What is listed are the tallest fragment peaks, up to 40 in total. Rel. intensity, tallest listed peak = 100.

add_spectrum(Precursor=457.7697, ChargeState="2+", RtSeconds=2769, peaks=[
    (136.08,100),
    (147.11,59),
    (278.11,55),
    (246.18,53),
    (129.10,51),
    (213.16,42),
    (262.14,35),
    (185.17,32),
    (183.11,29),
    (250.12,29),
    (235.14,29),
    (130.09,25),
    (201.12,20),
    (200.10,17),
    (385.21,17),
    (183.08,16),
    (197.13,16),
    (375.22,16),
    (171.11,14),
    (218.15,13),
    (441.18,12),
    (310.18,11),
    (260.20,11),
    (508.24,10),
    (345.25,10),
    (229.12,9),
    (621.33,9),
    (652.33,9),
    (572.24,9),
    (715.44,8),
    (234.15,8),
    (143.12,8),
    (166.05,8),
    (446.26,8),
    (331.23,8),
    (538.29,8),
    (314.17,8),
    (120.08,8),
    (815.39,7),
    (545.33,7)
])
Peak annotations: 129.10 y1-H2O+ | 130.09 y1-NH3+ | 147.11 y1+ | 183.08 b2-NH3+ | 200.10 b2+ | 201.12 y2-NH3+ | 218.15 y2+ | 314.17 int(VVD) | 331.23 y3+ | 385.21 int(AVVD) | 446.26 y4+ | 545.33 y5+ | 715.44 y7+
Proposed peptides:
- AQAVVDIAK: 99%
Modified residues: none | Formula: C40H71N11O13 | Precursor error: +1.7 ppm | Intensity explained: 31% | Bond coverage: 6 of 8 | Source protein: ABC transporter, substrate-binding protein (HMPREF0397_1683, D5REP8) | Location: 93-101 | Organism: Fusobacterium nucleatum | Order taken from the database: A1-Q2, A3-V4
Likely interfering peptide: VYNYIDK, 2+, precursor 457.74. Ions: 262.14 y2+ | 375.22 y3+ | 538.29 y4+ | 652.33 y5+ | 815.39 y6+

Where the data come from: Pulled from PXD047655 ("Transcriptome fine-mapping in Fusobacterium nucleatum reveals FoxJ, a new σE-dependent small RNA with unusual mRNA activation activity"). The sample originates from Fusobacterium nucleatum subsp. nucleatum ATCC 23726. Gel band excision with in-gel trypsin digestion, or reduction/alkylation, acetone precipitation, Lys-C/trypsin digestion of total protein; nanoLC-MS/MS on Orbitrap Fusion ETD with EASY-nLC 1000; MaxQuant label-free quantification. Sample details: strain: ATCC 23726; material: cells; genome: NZ_CP028109.1. Digestion enzyme: trypsin. Instrument: Orbitrap Fusion (fragmentation by HCD).